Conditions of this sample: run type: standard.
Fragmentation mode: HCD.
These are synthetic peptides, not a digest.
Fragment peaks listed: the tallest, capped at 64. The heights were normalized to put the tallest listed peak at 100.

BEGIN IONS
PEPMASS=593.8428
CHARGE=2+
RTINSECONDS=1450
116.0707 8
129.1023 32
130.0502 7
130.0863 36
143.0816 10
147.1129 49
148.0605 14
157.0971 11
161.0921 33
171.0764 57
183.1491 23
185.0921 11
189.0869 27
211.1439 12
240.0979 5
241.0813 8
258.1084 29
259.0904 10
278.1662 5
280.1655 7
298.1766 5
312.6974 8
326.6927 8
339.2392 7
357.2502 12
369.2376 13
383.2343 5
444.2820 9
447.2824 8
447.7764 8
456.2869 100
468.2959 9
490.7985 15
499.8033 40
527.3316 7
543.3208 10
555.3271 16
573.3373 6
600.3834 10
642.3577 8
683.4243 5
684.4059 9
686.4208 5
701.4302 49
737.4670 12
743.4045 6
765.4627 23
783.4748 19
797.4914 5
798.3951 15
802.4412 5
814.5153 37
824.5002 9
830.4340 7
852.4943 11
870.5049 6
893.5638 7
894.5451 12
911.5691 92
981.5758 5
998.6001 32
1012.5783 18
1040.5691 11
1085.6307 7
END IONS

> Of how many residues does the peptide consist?
The peptide is 11 residues long.

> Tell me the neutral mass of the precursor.
Applying (m/z − 1.00728) × 2 yields 1185.671 Da.

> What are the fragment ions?
y(1)-H2O 129.1023, y(1)-NH3 130.0863, y(1) 147.1129, int SP-CO 157.0971, a(2) 161.0921, b(2)-H2O 171.0764, int PL-CO 183.1491, int SP 185.0921, b(2) 189.0869, int PL 211.1439, b(3)-H2O 258.1084, int SPL-H2O 280.1655, int SPL 298.1766, y(3)-H2O 339.2392, y(3) 357.2502, y(4) 444.2820, y(8)-H2O++ 447.2824, y(8)-NH3++ 447.7764, y(8)++ 456.2869, int PLTR 468.2959, y(9)-H2O++ 490.7985, y(9)++ 499.8033, y(10)++ 543.3208, int PLTRS 555.3271, y(5) 600.3834, y(6)-H2O 683.4243, y(6)-NH3 684.4059, y(6) 701.4302, b(7) 743.4045, y(7)-NH3 797.4914, a(8) 802.4412, y(7) 814.5153, b(8) 830.4340, y(8)-H2O 893.5638, y(8)-NH3 894.5451, y(8) 911.5691, y(9)-NH3 981.5758, y(9) 998.6001, a(10) 1012.5783, b(10) 1040.5691, y(10) 1085.6307

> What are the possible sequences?
1. TSSPLTRSPLK (prob. 0.99)

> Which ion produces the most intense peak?
The ion y(8)++ gives the peak at m/z 456.2869; it corresponds to the last 8 residues (PLTRSPLK), charge 2+.

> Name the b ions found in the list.
b2, b7, b8 and b10.

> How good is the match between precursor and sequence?
The theoretical m/z is 593.8431, which gives an error of -0.6 ppm.